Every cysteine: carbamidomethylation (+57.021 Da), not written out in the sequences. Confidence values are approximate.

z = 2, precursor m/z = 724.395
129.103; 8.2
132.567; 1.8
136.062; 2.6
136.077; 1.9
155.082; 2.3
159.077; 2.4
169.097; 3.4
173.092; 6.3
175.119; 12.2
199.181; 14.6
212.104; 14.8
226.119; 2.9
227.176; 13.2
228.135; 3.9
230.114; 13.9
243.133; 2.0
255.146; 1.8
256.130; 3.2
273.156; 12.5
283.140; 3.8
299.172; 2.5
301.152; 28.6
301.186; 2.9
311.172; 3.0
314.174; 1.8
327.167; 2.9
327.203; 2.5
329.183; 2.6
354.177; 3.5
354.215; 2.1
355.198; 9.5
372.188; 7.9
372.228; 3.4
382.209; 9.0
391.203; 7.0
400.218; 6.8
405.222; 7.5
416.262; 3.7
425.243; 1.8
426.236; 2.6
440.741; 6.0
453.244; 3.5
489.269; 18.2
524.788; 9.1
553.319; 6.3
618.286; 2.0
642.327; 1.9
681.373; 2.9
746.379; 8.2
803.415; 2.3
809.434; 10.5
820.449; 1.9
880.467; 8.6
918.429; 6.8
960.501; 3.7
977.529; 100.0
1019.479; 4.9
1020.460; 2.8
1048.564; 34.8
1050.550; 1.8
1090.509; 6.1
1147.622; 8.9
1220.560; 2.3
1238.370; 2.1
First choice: ATGAVAPAGAQHGIAR
Match confidence: 99%
Not ruled out: nothing close
Chemical formula: C61H102N22O19; Protein match: NADH-ubiquinone oxidoreductase 19.3 kDa subunit, mitochondrial (G17A4.170, O47950)
Fragment assignments:
129.103; 8.2 <unknown>
132.567; 1.8 <unknown>
136.062; 2.6 <unknown>
136.077; 1.9 <unknown>
155.082; 2.3 <b2-H2O>
159.077; 2.4 <int. TG>
169.097; 3.4 <int. AP>
173.092; 6.3 <b2>
175.119; 12.2 <y1>
199.181; 14.6 <unknown>
212.104; 14.8 <b3-H2O>
226.119; 2.9 <int. PAG>
227.176; 13.2 <unknown>
228.135; 3.9 <int. GAV>
230.114; 13.9 <b3>
243.133; 2.0 <unknown>
255.146; 1.8 <unknown>
256.130; 3.2 <unknown>
273.156; 12.5 <a4>
283.140; 3.8 <b4-H2O>
299.172; 2.5 <int. GAVA>
301.152; 28.6 <b4>
301.186; 2.9 <unknown>
311.172; 3.0 <unknown>
314.174; 1.8 <unknown>
327.167; 2.9 <unknown>
327.203; 2.5 <unknown>
329.183; 2.6 <int. TGAV>
354.177; 3.5 <unknown>
354.215; 2.1 <unknown>
355.198; 9.5 <unknown>
372.188; 7.9 <unknown>
372.228; 3.4 <unknown>
382.209; 9.0 <b5-H2O>
391.203; 7.0 <unknown>
400.218; 6.8 <b5>
405.222; 7.5 <y8++>
416.262; 3.7 <y4>
425.243; 1.8 <unknown>
426.236; 2.6 <unknown>
440.741; 6.0 <y9++>
453.244; 3.5 <b6-H2O>
489.269; 18.2 <y10++>
524.788; 9.1 <y11++>
553.319; 6.3 <y5>
618.286; 2.0 <unknown>
642.327; 1.9 <unknown>
681.373; 2.9 <y6>
746.379; 8.2 <unknown>
803.415; 2.3 <unknown>
809.434; 10.5 <y8>
820.449; 1.9 <unknown>
880.467; 8.6 <y9>
918.429; 6.8 <unknown>
960.501; 3.7 <y10-NH3>
977.529; 100.0 <y10>
1019.479; 4.9 <unknown>
1020.460; 2.8 <unknown>
1048.564; 34.8 <y11>
1050.550; 1.8 <unknown>
1090.509; 6.1 <unknown>
1147.622; 8.9 <y12>
1220.560; 2.3 <unknown>
1238.370; 2.1 <unknown>

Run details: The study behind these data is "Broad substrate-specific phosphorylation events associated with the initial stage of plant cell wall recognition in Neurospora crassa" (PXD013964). In terms of species, the sample is from Neurospora crassa. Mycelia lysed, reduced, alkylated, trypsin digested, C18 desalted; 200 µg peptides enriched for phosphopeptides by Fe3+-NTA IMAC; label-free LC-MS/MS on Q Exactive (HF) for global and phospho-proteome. Sample conditions: strain: FGSC 2489; genotype: wild type; medium: Vogel's salts, pre-grown on 2% sucrose; treatment: D-xylose; dose: 2 mM; time: 2 minute. Enzyme used for proteolysis: trypsin.